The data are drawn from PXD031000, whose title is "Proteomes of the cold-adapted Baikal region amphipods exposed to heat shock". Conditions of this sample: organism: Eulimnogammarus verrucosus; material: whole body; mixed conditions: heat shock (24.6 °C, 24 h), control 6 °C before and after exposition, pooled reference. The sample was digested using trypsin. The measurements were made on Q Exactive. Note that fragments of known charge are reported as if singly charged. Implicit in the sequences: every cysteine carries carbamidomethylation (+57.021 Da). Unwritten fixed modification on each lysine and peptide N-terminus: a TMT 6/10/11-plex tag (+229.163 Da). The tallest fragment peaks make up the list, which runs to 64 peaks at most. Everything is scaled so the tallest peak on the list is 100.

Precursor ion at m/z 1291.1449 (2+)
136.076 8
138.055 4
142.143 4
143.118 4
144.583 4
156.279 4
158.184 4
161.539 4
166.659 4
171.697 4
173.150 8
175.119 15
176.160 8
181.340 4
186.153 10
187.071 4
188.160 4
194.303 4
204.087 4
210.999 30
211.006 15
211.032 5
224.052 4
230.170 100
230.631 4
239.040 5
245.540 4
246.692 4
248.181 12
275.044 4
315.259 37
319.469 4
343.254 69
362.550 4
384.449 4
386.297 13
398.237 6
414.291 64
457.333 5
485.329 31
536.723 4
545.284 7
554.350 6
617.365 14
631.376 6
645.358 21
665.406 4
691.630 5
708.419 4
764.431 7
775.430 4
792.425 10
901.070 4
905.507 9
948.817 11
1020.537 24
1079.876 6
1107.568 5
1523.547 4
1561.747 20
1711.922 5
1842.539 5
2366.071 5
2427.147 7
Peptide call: LAACFLDSMATLGMAAYGYGIR (very likely)
Modified residues: only the fixed ones
Theoretical neutral mass: 2580.2742 Da
Precursor mass error: +0.4 ppm
Share of listed intensity explained: 62%
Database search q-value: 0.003
Observed mass: 2580.275 Da
Order not shown by the fragments: M9-I21
Assignments:
136.076 8 immonium Y
138.055 4 ?
142.143 4 ?
143.118 4 ?
144.583 4 ?
156.279 4 ?
158.184 4 ?
161.539 4 ?
166.659 4 ?
171.697 4 ?
173.150 8 ?
175.119 15 y1
176.160 8 ?
181.340 4 ?
186.153 10 ?
187.071 4 ?
188.160 4 ?
194.303 4 ?
204.087 4 ?
210.999 30 ?
211.006 15 ?
211.032 5 ?
224.052 4 ?
230.170 100 tag ion
230.631 4 ?
239.040 5 ?
245.540 4 ?
246.692 4 ?
248.181 12 ?
275.044 4 ?
315.259 37 a1
319.469 4 ?
343.254 69 b1
362.550 4 ?
384.449 4 ?
386.297 13 a2
398.237 6 ?
414.291 64 b2
457.333 5 a3
485.329 31 b3
536.723 4 ?
545.284 7 ?
554.350 6 ?
617.365 14 a4
631.376 6 ?
645.358 21 b4
665.406 4 ?
691.630 5 ?
708.419 4 ?
764.431 7 a5
775.430 4 ?
792.425 10 b5
901.070 4 ?
905.507 9 b6
948.817 11 ?
1020.537 24 b7
1079.876 6 ?
1107.568 5 b8
1523.547 4 ?
1561.747 20 y15
1711.922 5 ?
1842.539 5 ?
2366.071 5 ?
2427.147 7 ?